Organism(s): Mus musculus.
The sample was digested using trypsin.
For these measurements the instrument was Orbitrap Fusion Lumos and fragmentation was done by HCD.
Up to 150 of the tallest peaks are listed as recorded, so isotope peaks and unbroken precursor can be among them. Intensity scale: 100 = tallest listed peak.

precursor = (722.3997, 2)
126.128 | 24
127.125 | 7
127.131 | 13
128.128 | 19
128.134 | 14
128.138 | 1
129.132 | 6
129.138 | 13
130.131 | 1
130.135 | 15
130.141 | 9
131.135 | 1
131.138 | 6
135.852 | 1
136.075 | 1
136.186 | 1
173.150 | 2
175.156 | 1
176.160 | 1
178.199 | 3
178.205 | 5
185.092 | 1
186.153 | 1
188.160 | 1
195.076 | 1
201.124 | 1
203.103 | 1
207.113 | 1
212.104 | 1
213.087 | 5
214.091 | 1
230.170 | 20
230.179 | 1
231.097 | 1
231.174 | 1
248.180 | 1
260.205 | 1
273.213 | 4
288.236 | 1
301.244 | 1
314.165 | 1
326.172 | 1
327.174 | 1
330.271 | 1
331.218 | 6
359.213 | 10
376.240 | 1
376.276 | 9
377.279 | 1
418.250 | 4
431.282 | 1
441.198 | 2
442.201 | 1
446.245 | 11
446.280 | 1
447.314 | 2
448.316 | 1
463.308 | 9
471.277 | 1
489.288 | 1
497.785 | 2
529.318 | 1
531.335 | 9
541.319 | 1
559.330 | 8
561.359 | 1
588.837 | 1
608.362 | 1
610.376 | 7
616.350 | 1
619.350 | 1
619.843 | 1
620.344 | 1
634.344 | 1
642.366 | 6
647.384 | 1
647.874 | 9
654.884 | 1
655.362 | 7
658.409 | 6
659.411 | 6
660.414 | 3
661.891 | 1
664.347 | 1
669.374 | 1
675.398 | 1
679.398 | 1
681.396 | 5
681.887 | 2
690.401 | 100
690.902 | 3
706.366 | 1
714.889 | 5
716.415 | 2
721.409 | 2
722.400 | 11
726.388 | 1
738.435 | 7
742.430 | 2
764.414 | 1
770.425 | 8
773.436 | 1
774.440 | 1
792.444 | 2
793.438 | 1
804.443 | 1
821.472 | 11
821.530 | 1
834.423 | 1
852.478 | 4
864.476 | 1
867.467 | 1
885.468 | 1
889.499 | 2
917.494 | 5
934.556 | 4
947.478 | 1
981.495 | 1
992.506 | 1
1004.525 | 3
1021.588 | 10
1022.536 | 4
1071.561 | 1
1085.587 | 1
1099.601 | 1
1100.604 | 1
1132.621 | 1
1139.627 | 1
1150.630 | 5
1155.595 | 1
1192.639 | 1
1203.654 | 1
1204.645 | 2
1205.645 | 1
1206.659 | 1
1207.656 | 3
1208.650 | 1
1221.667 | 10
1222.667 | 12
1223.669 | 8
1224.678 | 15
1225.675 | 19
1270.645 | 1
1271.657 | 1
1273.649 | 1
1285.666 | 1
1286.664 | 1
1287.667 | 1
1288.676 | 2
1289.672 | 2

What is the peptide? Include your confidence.
(tmt)-ESLM(ox)QFSK(tmt)
Confidence: almost certain

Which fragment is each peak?
690.401 -> precursor-64(2+), 126.128 -> tag reporter, 230.170 -> whole tag, 128.128 -> tag reporter, 130.135 -> tag reporter, 128.134 -> tag reporter, 129.138 -> tag reporter, 127.131 -> tag reporter, 821.472 -> y5-64, 446.245 -> b2, 722.400 -> precursor(2+), 1021.588 -> y7-64, 359.213 -> b1, 130.141 -> tag reporter, 376.276 -> y1, 463.308 -> y2, 531.335 -> a3, 770.425 -> b5-64, 559.330 -> b3, 610.376 -> y3, 127.125 -> tag reporter, 738.435 -> y4, 129.132 -> tag reporter, 642.366 -> b4-64, 131.138 -> tag reporter, 331.218 -> a1, 917.494 -> b6-64, 418.250 -> a2, 934.556 -> y6-64, 1004.525 -> b7-64, 690.902 -> precursor-64(2+) iso1, 706.366 -> b4, 834.423 -> b5, 981.495 -> b6, 541.319 -> b3-18, 867.467 -> y5-18, 1085.587 -> y7, 885.468 -> y5, 130.131 -> tag reporter, 377.279 -> y1 iso1, 128.138 -> tag reporter, 446.280 -> y2-17, 231.174 -> whole tag iso1, 131.135 -> tag reporter

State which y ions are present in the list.
y1, y2, y3, y4, y5 and y7.

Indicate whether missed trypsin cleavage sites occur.
No missed sites.

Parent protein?
Regulator of nonsense transcripts 1 (Upf1, Q9EPU0), residues 914 to 921.